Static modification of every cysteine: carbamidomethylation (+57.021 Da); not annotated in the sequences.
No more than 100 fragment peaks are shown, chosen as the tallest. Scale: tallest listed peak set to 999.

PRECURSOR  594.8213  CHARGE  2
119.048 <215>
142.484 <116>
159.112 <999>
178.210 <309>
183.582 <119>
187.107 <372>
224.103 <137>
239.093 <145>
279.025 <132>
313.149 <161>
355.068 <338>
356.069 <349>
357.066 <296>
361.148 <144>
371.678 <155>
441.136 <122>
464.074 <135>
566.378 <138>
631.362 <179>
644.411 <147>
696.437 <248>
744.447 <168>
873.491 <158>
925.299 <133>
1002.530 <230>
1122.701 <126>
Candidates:
  SVEELEELLK | good
PTMs: none
Formula: C52H89N11O20
Calculated mass: 1187.6285 Da
Error: -0.4 ppm
Matched intensity: 36%
From protein: RNA polymerase-binding protein RbpA (rbpA, A0QZ11)
Residues: 90-99
Protein's organism: Mycolicibacterium smegmatis
Precursor neutral mass: 1187.628 Da
Order not shown by the fragments: S1-V2, E6-K10
Annotation:
631.362	y5
744.447	y6
873.491	y7
1002.530	y8
187.107	b2
159.112	a2

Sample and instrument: Sample from Mycolicibacterium smegmatis. Conditions of this sample: material: cells; genotype: ApeB-FLAG; treatment: anhydrotetracycline induction; dose: 10 ng/mL anhydrotetracycline; time: exponential phase (6 h); medium: Middlebrook 7H9 with 0.2% glycerol and 0.05% Tween 80; extract: anti-FLAG immunoprecipitation eluate. Cleavage enzyme: trypsin. Acquisition: HCD on Orbitrap Fusion Lumos.